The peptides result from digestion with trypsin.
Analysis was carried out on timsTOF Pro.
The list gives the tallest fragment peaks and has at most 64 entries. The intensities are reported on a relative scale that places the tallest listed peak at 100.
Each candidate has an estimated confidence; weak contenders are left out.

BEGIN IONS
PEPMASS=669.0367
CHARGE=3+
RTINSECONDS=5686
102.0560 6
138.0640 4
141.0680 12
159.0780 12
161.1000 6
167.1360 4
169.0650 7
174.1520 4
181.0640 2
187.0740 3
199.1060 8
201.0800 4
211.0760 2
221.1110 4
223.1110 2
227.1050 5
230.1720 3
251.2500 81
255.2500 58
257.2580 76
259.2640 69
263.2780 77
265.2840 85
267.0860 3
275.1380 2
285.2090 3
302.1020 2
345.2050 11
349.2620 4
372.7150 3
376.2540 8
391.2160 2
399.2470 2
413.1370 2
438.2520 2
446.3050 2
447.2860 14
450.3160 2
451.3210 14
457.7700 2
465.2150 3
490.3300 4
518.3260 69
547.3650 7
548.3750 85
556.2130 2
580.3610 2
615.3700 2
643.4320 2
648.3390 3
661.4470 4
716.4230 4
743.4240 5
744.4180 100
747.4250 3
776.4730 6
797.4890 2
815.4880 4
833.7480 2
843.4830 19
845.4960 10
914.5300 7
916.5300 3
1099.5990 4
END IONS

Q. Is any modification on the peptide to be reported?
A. Yes, as follows: a TMTpro tag on the N-terminus and a TMTpro tag on K14.

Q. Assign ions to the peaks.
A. {"y(1)": 451.3210, "y(2)": 548.3750, "y(3)": 661.4470, "y(4)": 776.4730, "b(1)": 376.2540, "b(2)": 447.2860, "b(3)": 518.3260, "b(4)": 615.3700, "b(5)": 744.4180, "b(6)": 843.4830, "b(7)": 914.5300, "a(3)": 490.3300, "a(5)": 716.4230, "a(6)": 815.4880, "immonium E": 102.0560}

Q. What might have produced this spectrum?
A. (+304.21)-AAAPEVAEGEDIPK(+304.21) (99%)

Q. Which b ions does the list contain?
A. b1, b2, b3, b4, b5, b6 and b7.

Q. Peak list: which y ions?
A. y1, y2, y3 and y4.